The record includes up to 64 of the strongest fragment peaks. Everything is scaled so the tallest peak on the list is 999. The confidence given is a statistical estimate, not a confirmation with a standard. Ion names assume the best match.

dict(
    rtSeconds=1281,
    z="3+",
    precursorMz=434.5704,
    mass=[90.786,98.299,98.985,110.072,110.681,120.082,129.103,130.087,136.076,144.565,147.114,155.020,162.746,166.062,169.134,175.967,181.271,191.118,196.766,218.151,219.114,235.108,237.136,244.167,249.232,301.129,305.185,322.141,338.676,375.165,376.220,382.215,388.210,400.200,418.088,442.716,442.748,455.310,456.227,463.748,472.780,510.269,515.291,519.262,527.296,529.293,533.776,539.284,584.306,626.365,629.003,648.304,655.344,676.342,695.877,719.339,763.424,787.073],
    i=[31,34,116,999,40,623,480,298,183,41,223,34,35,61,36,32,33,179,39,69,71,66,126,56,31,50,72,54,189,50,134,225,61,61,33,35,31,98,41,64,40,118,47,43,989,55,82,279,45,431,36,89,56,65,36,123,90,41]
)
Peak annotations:
147.114: y1+
218.151: y2+
305.185: y3+
376.220: y4+
539.284: y5+
676.342: y6+
338.676: y6++
388.210: y7++
527.296: b5+
626.365: b6+
763.424: b7+
382.215: b7++
463.748: b8++
129.103: y1-H2O+
130.087: y1-NH3+
510.269: b5-NH3+
533.776: b10-H2O++
235.108: internal YA
237.136: internal VH
301.129: internal HY
322.141: internal YAS
400.200: internal VHY
110.072: immonium H
136.076: immonium Y
Proposed sequence: RVVGDVHYASAK, very strong
Modifications: none
Error: +0.5 ppm
Share of listed intensity explained: 69%
Bond coverage: 7 of 11
Order taken from the database: R1-D5

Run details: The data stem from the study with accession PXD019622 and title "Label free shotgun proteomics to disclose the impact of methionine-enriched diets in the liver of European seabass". The sample analysed here came from Dicentrarchus labrax. The sample: material: liver; time: 85 days of feeding. The digesting enzyme was trypsin. Instrument: Q Exactive.